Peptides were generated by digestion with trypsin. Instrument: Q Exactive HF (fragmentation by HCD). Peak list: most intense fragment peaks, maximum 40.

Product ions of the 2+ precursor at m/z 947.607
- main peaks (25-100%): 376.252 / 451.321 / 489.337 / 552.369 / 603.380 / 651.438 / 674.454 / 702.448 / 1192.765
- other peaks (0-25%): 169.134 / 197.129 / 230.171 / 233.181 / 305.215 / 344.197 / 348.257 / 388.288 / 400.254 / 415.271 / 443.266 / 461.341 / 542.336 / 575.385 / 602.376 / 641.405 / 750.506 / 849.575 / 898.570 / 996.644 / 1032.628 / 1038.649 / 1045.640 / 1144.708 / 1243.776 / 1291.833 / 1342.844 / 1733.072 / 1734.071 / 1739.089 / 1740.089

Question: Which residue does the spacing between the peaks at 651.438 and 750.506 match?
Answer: The gap equals 99.068 and corresponds to valine (V), which has a residue mass of 99.068.

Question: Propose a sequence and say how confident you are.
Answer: (+304.21)-ALNVPVFVVVTK(+304.21)
How sure: 99%

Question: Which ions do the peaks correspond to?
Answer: y1 at 451.321 | y2 at 552.369 | y3 at 651.438 | y4 at 750.506 | y5 at 849.575 | y6 at 996.644 | y8 at 1192.765 | y9 at 1291.833 | b1 at 376.252 | b2 at 489.337 | b3 at 603.380 | b4 at 702.448 | b6 at 898.570 | b7 at 1045.640 | b8 at 1144.708 | b9 at 1243.776 | b10 at 1342.844 | a1 at 348.257 | a2 at 461.341 | a3 at 575.385 | a4 at 674.454 | int. VP-28 at 169.134 | int. VP at 197.129 | int. PVF at 344.197 | int. VPVF at 443.266 | int. PVFVV at 542.336 | int. PVFVVV at 641.405 | whole tag at 305.215

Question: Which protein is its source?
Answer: GTP-binding protein 1 (GTPBP1, O00178), residues 298 to 309.

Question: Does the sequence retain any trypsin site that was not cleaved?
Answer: No site was missed.